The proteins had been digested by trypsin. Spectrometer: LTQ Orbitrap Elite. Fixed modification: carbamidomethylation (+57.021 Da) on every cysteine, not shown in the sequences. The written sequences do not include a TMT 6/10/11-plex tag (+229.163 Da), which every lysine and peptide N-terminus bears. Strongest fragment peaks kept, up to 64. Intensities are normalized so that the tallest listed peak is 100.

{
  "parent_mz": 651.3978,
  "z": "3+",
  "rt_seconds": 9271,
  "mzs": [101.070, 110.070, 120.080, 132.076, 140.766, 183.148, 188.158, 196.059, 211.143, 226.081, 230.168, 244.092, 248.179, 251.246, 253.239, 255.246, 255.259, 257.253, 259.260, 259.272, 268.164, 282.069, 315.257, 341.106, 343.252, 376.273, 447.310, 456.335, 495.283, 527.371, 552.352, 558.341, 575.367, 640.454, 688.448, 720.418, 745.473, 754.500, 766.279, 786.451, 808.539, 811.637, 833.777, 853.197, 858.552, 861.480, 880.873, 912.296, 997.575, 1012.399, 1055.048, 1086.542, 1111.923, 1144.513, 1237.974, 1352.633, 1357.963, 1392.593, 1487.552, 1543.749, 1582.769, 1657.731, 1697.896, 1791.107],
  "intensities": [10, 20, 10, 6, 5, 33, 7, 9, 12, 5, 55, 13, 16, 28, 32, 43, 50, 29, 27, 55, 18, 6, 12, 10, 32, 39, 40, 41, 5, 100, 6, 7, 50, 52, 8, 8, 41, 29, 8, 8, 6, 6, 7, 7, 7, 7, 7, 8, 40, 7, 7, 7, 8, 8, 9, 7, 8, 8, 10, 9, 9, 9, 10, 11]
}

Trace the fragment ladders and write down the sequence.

At charge 3+, a precursor m/z of 651.3978 gives a neutral mass of 1951.172 Da.

y series, C-terminal end first, starting from the mass of water plus a proton (19.018):
y1 376.273: +357.255 = K(+229.16)
y2 447.310: +71.037 = A
y3 575.367: +128.057 = Q
y4 688.448: +113.081 = L/I
y5 745.473: +57.025 = G
y6 858.552: +113.079 = L/I
Final y -> MH+: 1093.63 = unidentified residues

b series | from N-terminus | start H+ (1.007):
b1 343.252: +342.245 = L/I with the terminal +229.16
b2 456.335: +113.083 = L/I
b3 527.371: +71.036 = A
b4 640.454: +113.083 = L/I
b5 754.500: +114.046 = N
b7 997.575: +243.075 = a mass that would fit D + Q, or E + N

The complement of y 858.552 lies 97.06 from b 997.575: P

So far the sequence reads LLALN[gap 243.075]PLGLQAK, with masses in place of the unread parts. Each L may be isoleucine.

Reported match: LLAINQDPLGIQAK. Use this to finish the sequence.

- QD: calculated 243.086, observed 243.075
Peptide mass: 1951.187 Da (calculated).

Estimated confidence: 0.99
Interpreted peaks: 376.273 y1, 447.310 y2, 575.367 y3, 688.448 y4, 745.473 y5, 858.552 y6, 343.252 b1, 456.335 b2, 527.371 b3, 640.454 b4, 754.500 b5, 997.575 b7, 558.341 y3-17, 315.257 a1, 183.148 int. PL-28, 211.143 int. PL, 244.092 int. QD, 268.164 int. PLG, 101.070 imm(Q), 230.168 whole tag